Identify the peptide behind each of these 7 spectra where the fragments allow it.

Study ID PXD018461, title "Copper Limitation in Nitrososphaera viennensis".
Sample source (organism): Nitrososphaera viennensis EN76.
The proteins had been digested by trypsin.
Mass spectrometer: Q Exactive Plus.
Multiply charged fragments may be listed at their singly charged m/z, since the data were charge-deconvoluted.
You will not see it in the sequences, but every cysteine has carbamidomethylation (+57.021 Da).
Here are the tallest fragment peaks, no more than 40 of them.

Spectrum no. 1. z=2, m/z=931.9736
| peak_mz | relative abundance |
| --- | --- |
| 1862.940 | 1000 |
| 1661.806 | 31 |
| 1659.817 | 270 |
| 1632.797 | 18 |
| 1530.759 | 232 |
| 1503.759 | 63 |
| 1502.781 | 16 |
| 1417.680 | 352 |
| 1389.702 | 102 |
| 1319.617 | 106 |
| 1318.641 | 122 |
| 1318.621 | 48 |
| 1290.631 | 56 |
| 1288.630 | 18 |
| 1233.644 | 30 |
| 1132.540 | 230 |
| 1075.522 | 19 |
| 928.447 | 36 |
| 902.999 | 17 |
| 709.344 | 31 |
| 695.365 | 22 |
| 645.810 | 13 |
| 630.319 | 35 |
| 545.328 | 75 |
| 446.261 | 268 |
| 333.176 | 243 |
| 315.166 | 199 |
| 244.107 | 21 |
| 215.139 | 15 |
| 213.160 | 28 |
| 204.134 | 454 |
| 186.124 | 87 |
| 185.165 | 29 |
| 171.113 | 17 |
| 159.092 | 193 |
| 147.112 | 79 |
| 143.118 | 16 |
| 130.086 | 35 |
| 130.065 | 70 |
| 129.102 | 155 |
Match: GLTSDRPSNFGWVLEGK (prob. 0.99)
Ions assigned:
- 147.112: y1
- 204.134: y2
- 333.176: y3
- 446.261: y4
- 545.328: y5
- 1233.644: y11
- 1389.702: y12
- 695.365: y12++
- 171.113: b2
- 630.319: b6
- 928.447: b9
- 1075.522: b10
- 1132.540: b11
- 1318.621: b12
- 1417.680: b13
- 709.344: b13++
- 1530.759: b14
- 1659.817: b15
- 129.102: y1-H2O
- 130.086: y1-NH3
- 186.124: y2-H2O
- 315.166: y3-H2O
- 143.118: a2
- 1502.781: a14
- 1862.940: precursor
- 185.165: internal VL-CO
- 213.160: internal VL
- 215.139: internal LT
- 244.107: internal GW
- 159.092: W immonium

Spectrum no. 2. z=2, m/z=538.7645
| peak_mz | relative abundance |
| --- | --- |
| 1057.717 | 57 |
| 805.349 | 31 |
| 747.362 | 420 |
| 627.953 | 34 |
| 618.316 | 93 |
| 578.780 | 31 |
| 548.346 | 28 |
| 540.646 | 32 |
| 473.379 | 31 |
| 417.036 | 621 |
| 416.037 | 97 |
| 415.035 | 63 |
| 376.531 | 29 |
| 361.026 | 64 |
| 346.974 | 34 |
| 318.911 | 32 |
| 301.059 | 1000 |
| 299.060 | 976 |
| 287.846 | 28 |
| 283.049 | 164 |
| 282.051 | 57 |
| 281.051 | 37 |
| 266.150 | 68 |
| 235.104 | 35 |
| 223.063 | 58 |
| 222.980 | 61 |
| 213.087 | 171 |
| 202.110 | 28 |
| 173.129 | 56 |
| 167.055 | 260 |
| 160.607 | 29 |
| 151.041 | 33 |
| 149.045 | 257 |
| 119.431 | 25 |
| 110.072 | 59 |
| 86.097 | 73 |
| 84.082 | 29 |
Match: (+42.01)-STVEENVTR (prob. 0.90)
Ions assigned:
- 618.316: y5
- 747.362: y6
- 213.087: b2-H2O

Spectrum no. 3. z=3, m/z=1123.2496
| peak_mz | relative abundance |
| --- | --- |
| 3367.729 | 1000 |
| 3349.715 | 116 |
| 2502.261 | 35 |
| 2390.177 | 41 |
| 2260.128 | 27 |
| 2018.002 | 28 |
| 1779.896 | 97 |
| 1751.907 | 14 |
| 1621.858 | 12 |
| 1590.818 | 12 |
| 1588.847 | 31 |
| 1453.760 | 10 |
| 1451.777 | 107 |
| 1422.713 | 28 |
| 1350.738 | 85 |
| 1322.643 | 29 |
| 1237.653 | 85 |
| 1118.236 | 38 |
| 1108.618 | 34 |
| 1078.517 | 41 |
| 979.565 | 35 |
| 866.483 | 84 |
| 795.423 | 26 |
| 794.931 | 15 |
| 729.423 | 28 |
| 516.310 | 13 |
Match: SVSEVTGRFDMIVTVSAHTLEELHNVVIER (prob. 0.90)
Ions assigned:
- 516.310: y4
- 729.423: y6
- 866.483: y7
- 979.565: y8
- 1108.618: y9
- 1237.653: y10
- 1350.738: y11
- 1451.777: y12
- 1588.847: y13
- 794.931: y13++
- 1078.517: b10
- 1322.643: b12
- 1779.896: b17
- 2018.002: b19
- 2260.128: b21
- 2502.261: b23
- 1751.907: a17
- 3367.729: precursor

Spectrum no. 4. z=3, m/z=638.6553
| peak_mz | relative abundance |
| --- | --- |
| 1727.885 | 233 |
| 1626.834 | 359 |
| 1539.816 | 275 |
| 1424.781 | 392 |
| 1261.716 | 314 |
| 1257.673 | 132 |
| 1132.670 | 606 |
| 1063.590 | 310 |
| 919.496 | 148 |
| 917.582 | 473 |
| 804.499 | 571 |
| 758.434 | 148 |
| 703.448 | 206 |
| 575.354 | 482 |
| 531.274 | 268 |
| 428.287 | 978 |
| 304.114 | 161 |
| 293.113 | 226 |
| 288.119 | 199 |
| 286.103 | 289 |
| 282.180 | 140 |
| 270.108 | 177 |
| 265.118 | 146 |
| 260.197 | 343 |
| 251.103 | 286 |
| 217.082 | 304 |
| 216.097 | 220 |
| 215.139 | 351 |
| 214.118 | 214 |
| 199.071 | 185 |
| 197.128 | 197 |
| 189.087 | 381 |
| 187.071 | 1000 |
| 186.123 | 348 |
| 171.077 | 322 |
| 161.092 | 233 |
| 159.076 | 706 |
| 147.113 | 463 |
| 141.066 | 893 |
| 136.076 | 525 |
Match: ADTSDYESQLTKFPALK (prob. 0.99)
Ions assigned:
- 147.113: y1
- 260.197: y2
- 428.287: y4
- 575.354: y5
- 703.448: y6
- 804.499: y7
- 917.582: y8
- 1132.670: y10
- 1261.716: y11
- 1424.781: y12
- 1539.816: y13
- 1626.834: y14
- 1727.885: y15
- 187.071: b2
- 288.119: b3
- 270.108: b3-H2O
- 159.076: a2
- 161.092: internal TS-CO
- 171.077: internal TS-H2O
- 189.087: internal TS
- 197.128: internal LT-H2O
- 199.071: internal DT-H2O
- 215.139: internal LT
- 216.097: internal SQ
- 217.082: internal DT
- 265.118: internal YE-CO
- 282.180: internal PAL
- 286.103: internal DTS-H2O
- 293.113: internal YE
- 304.114: internal DTS
- 136.076: Y immonium

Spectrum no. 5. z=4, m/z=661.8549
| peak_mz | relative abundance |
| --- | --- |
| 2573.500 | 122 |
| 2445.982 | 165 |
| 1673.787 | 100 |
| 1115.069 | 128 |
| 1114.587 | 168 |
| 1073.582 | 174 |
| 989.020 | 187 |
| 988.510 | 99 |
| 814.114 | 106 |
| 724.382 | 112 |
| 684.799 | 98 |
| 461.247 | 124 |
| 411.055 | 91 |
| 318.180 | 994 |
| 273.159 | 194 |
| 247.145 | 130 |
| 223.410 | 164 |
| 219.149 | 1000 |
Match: GIFVGPVSDKTLDELLEVRDWQK (prob. 0.60)
Ions assigned:
- 461.247: y3
- 1073.582: y8
- 724.382: y18+++
- 1114.587: y19++
- 318.180: b3

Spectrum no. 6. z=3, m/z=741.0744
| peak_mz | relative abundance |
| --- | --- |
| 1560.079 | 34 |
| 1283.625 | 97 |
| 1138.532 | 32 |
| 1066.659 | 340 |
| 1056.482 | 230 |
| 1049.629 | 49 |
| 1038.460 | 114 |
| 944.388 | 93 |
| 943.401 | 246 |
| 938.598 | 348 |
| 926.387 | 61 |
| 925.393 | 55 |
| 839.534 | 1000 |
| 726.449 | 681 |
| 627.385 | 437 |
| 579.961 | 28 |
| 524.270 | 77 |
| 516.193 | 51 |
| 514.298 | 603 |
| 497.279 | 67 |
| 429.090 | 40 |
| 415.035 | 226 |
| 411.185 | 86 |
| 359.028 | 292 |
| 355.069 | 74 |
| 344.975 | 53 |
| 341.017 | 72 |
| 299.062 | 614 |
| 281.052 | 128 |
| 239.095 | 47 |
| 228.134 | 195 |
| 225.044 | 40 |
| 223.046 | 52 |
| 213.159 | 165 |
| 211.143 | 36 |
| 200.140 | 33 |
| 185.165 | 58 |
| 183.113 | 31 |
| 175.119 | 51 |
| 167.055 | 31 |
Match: QALDIDDGDLVQVIVIPIER (prob. 0.90)
Ions assigned:
- 175.119: y1
- 514.298: y4
- 627.385: y5
- 726.449: y6
- 839.534: y7
- 938.598: y8
- 1066.659: y9
- 943.401: b9
- 1056.482: b10
- 1049.629: y9-NH3
- 411.185: b4-NH3
- 524.270: b5-NH3
- 925.393: b9-H2O
- 1138.532: b11-NH3
- 185.165: internal LV-CO
- 200.140: internal VQ-CO
- 211.143: internal IP
- 213.159: internal LV
- 228.134: internal VQ

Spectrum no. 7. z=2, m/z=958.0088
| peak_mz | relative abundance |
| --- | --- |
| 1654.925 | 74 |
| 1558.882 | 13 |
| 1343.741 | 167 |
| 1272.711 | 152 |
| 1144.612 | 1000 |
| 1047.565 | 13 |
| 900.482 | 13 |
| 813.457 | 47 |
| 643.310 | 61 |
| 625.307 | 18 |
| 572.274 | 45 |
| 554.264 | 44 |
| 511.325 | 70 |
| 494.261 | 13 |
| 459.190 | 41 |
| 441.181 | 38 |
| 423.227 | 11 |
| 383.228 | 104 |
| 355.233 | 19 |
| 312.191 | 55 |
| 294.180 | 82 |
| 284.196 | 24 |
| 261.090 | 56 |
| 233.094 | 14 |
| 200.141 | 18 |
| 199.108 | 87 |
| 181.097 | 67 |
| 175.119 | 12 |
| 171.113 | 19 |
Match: MEPTIAKPFSPGNISVAR (prob. 0.99)
Ions assigned:
- 175.119: y1
- 813.457: y8
- 900.482: y9
- 1047.565: y10
- 1144.612: y11
- 1272.711: y12
- 1343.741: y13
- 1654.925: y16
- 261.090: b2
- 459.190: b4
- 572.274: b5
- 643.310: b6
- 441.181: b4-H2O
- 554.264: b5-H2O
- 233.094: a2
- 171.113: internal VA
- 181.097: internal PT-H2O
- 199.108: internal PT
- 200.141: internal AK
- 294.180: internal PTI-H2O
- 312.191: internal PTI
- 383.228: internal PTIA
- 511.325: internal PTIAK